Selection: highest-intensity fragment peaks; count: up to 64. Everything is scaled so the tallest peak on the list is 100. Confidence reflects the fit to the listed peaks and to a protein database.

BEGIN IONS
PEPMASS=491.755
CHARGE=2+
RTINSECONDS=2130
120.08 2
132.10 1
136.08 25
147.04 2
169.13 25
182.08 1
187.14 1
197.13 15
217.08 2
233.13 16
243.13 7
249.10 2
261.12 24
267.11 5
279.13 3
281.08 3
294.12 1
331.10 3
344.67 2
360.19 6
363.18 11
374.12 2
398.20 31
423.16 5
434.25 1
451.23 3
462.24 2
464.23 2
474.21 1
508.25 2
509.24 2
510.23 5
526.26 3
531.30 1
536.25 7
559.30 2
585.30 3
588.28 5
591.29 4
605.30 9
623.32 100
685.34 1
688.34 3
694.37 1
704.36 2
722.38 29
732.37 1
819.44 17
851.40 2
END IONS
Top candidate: YPVPQHEL - confident
Monoisotopic mass: 981.4920 Da
Share of listed intensity explained: 85%
From protein: UPF0462 protein C4orf33 (C4orf33, Q8N1A6)
Residues: 150-157
Taxon: Homo sapiens
Stretches of unproven order: H6-E7
Fragment annotation: 132.10 -> y1 | 136.08 -> imm. Y | 169.13 -> PV-CO internal | 197.13 -> PV internal | 233.13 -> a2 | 243.13 -> y2-H2O | 249.10 -> HE-H2O internal | 261.12 -> b2 | 267.11 -> HE internal | 360.19 -> b3 | 363.18 -> PQH internal | 398.20 -> y3 | 462.24 -> VPQH internal | 508.25 -> y4-H2O | 509.24 -> y4-NH3 | 526.26 -> y4 | 559.30 -> PVPQH internal | 585.30 -> b5 | 605.30 -> y5-H2O | 623.32 -> y5 | 688.34 -> PVPQHE internal | 704.36 -> b6-H2O | 722.38 -> y6 | 819.44 -> y7 | 851.40 -> b7

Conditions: The sample material stems from Homo sapiens. The sample: strain: C1R.B*35:01; material: B-lymphoblastoid cells; genotype: transfected with HLA-B*35:01; treatment: uninfected; extract: HLA class I peptides immunopurified with W6/32 antibody; fraction: pool 4. The peptides were measured without protease digestion. The data come from Q Exactive.